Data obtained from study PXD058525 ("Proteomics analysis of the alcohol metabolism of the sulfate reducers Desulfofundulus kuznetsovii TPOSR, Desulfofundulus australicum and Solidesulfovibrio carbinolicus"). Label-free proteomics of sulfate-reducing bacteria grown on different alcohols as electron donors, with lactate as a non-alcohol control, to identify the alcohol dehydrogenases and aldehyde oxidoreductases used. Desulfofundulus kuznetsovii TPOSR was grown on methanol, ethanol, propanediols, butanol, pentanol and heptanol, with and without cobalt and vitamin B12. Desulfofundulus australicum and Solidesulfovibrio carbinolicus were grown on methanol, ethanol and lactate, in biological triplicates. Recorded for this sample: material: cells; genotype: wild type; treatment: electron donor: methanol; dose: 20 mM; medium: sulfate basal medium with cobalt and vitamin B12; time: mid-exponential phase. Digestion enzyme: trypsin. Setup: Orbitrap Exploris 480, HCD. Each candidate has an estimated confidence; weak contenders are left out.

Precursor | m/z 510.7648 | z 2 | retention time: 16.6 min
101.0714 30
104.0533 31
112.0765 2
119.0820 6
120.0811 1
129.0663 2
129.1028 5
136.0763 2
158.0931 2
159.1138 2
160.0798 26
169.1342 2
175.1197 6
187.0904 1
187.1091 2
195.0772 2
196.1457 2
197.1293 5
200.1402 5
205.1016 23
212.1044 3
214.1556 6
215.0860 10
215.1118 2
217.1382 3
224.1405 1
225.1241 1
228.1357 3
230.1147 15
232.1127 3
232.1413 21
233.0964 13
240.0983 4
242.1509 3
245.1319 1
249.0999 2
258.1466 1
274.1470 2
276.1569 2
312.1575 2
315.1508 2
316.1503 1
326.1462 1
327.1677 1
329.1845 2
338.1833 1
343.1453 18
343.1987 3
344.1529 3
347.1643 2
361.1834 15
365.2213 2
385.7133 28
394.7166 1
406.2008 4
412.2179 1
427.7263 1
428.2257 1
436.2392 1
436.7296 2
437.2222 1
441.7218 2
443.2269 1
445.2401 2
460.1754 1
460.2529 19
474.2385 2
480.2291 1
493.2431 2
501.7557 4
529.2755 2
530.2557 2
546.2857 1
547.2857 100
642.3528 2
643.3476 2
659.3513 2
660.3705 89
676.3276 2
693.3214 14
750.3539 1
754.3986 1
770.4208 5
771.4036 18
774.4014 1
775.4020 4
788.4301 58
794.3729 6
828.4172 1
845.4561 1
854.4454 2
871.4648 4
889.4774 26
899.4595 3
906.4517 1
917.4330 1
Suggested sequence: MTQLSVEGR - 99%
Theoretical neutral mass: 1019.5070 Da
Precursor mass error: +7.9 ppm
Matched intensity: 79%
Bonds covered: 8 of 8
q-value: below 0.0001
Protein match: TolC family protein (C3Y92_01715, A0A4P6HH02)
Position in protein: 443-451
Peaks accounted for:
175.1197	y(1) +R
232.1413	y(2) +G
361.1834	y(3) +E
460.2529	y(4) +V
547.2857	y(5) +S
274.1470	y(5)++
660.3705	y(6) +L
788.4301	y(7) +Q
394.7166	y(7)++
889.4774	y(8) +T
445.2401	y(8)++
233.0964	b(2) +MT
474.2385	b(4) +QL
158.0931	y(1)-NH3
215.1118	y(2)-NH3
443.2269	y(4)-NH3
529.2755	y(5)-H2O
530.2557	y(5)-NH3
643.3476	y(6)-NH3
770.4208	y(7)-H2O
771.4036	y(7)-NH3
385.7133	y(7)-H2O++
871.4648	y(8)-H2O
436.2392	y(8)-H2O++
436.7296	y(8)-NH3++
215.0860	b(2)-H2O
343.1453	b(3)-H2O
205.1016	a(2)
501.7557	precursor-H2O++
159.1138	internal SV-CO
187.1091	internal SV
212.1044	internal TQ-H2O
214.1556	internal QL-CO
230.1147	internal TQ
242.1509	internal QL
316.1503	internal SVE
329.1845	internal QLS
343.1987	internal TQL
101.0714	Q immonium
104.0533	M immonium